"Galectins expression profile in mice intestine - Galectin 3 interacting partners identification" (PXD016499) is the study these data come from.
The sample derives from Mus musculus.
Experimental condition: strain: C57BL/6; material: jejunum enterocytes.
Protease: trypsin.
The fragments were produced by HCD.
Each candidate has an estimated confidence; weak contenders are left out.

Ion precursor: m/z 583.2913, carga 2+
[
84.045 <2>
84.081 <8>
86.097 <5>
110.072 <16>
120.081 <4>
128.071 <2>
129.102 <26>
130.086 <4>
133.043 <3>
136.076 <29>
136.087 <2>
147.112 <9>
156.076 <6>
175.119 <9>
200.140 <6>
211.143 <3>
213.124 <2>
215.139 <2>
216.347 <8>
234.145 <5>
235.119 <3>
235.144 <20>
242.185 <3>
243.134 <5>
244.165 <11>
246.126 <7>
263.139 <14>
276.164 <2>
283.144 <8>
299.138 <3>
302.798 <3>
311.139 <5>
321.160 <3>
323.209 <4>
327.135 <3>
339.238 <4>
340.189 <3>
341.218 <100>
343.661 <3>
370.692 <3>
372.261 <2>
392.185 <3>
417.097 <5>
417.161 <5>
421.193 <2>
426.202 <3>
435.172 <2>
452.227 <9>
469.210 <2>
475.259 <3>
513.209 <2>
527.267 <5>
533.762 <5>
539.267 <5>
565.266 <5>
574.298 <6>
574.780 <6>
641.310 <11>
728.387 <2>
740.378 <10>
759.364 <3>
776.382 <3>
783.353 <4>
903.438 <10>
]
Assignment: VYYVNHNTR
Est. probability: 99%
Modifications: none; Chemical formula: C52H76N16O15; Matched intensity: 33%; Protein match: NEDD4-like E3 ubiquitin-protein ligase WWP2 (Wwp2, Q9DBH0); Residues: 420-428; Taxon: Mus musculus; Observed mass: 1164.568 Da; Residues the ladder does not order: none
Ion assignments: imm Y 136.08, a2+ 235.14, imm H 110.07, b2+ 263.14, y5+ 641.31, y6+ 740.38, y7+ 903.44, y7++ 452.23, y1+ 175.12, parent-NH3++ 574.78, y8++ 533.76, y4+ 527.27, y5++ 321.16, b3+ 426.20, y6++ 370.69, b6+ 776.38, y2+ 276.16